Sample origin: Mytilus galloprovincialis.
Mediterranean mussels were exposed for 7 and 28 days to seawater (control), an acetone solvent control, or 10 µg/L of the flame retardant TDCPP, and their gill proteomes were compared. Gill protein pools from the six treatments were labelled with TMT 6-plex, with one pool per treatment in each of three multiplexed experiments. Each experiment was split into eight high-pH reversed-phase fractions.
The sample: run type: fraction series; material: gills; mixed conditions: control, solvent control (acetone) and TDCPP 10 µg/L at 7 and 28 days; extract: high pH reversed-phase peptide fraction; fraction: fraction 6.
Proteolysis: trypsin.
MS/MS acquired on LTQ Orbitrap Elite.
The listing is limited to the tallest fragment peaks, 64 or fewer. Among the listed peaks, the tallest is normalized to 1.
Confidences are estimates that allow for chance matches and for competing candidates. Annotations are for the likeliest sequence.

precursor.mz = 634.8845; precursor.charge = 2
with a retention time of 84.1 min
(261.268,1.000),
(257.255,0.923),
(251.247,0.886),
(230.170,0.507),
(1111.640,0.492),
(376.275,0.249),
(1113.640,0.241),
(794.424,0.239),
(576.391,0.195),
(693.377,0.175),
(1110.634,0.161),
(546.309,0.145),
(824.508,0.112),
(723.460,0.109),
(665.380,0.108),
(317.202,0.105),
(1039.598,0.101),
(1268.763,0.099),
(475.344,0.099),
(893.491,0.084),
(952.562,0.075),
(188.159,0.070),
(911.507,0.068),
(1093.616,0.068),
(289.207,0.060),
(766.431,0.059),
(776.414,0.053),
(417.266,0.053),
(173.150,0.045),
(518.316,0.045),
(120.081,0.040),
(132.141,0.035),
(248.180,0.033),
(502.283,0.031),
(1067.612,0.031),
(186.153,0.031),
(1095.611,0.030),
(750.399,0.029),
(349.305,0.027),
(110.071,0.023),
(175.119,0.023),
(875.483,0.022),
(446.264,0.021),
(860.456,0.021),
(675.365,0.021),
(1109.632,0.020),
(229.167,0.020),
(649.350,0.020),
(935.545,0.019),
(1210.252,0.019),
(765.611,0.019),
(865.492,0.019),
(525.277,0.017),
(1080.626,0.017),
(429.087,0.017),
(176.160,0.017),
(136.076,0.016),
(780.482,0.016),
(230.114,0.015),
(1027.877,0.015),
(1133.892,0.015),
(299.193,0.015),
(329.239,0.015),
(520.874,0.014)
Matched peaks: 376.275 is y1 +K[TMT6plex] | 475.344 is y2 +V | 576.391 is y3 +T | 723.460 is y4 +F | 824.508 is y5 +T | 952.562 is y6 +Q | 317.202 is b1 +[TMT6plex]-S | 546.309 is b3 +QT | 693.377 is b4 +F | 794.424 is b5 +T | 893.491 is b6 +V | 935.545 is y6-NH3 | 675.365 is b4-H2O | 776.414 is b5-H2O | 875.483 is b6-H2O | 289.207 is a1 | 417.266 is a2 | 518.316 is a3 | 665.380 is a4 | 766.431 is a5 | 865.492 is a6 | 1268.763 is prec | 120.081 is imm. F | 230.170 is tag ion
Hits:
1) [TMT6plex]-SQTFTVK[TMT6plex] [99%]
PTMs: a TMT 6/10/11-plex tag on the N-terminus and a TMT 6/10/11-plex tag on K7
Monoisotopic mass: 1267.7542 Da
Bond coverage: 6 of 6
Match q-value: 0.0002
Protein match: Alpha/beta hydrolase fold-3 domain-containing protein (MGAL_10B028443, A0A8B6FEK5)
Residues: 377-383
Taxon: Mytilus galloprovincialis
Neutral mass: 1267.754 Da